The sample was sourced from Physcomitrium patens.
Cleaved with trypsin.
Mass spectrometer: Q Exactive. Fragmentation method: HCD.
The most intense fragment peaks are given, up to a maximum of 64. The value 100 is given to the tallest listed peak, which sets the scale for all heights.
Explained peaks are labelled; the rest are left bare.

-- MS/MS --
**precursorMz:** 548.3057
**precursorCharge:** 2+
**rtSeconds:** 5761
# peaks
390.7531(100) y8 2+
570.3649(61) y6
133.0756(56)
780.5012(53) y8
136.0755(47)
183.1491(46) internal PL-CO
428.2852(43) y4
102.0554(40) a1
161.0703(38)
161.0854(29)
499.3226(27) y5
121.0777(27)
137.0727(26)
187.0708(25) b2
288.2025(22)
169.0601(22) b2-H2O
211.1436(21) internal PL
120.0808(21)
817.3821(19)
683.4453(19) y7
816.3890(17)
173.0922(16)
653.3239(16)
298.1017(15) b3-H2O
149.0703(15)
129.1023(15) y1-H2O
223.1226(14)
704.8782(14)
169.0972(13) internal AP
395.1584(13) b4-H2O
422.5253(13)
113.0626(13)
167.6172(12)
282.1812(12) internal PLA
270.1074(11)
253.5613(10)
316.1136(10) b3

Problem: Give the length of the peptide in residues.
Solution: 11 amino acid residues.

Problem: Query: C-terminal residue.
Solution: K, that is, lysine.

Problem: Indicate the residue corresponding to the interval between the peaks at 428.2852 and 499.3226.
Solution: The gap is 71.0374, which matches alanine (A), residue mass 71.0371.

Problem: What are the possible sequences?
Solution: EGEPLAAPAIK [0.99]

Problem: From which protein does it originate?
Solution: signal peptidase I (LOC112275513, A0A2K1IJE7), residues 81 to 91.

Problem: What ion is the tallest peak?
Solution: What appears at m/z 390.7531 is y8 2+, namely the last 8 residues (PLAAPAIK), charge 2+.